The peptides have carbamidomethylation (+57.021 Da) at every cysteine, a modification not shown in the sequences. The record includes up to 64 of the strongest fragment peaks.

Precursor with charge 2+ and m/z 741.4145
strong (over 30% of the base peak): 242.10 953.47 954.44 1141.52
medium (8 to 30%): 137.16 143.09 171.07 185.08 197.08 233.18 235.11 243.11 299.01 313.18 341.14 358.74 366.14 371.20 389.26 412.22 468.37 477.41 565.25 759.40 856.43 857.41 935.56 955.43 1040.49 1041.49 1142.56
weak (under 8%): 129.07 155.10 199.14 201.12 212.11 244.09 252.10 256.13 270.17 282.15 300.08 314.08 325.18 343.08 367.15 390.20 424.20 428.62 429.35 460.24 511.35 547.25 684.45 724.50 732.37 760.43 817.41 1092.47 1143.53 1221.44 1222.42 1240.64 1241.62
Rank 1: AAVVTSPPPTTAPHK[+8.0142] [99%]
Modified residues: a heavy SILAC label on K15 | Calculated monoisotopic mass: 1480.8129 Da | Protein match: Alpha-adducin (ADD1, P35611) | Residues: 7-21 | Organism: Homo sapiens | Residues whose order the peaks leave open: P9-T11, P13-H14
Peak assignments: 137.16 = y1-H2O, 143.09 = b2, 155.10 = y1, 242.10 = b3, 313.18 = a4, 341.14 = b4, 371.20 = y3-H2O, 389.26 = y3, 390.20 = y3 13C, 424.20 = b5-H2O, 428.62 = y8++, 460.24 = y4, 468.37 = y9-H2O++, 477.41 = y9++, 511.35 = b6-H2O, 732.37 = parent-H2O++, 759.40 = y7, 760.43 = y7 13C, 856.43 = y8, 857.41 = y8 13C, 935.56 = y9-H2O, 953.47 = y9, 954.44 = y9 13C, 1040.49 = y10, 1041.49 = y10 13C, 1141.52 = y11, 1142.56 = y11 13C, 1240.64 = y12, 1241.62 = y12 13C

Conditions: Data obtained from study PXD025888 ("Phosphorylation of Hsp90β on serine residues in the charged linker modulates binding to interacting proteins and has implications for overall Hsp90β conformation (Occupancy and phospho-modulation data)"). The sample originates from Homo sapiens. Instrument used: Orbitrap Fusion. Fragment tolerance: 0.5 m/z.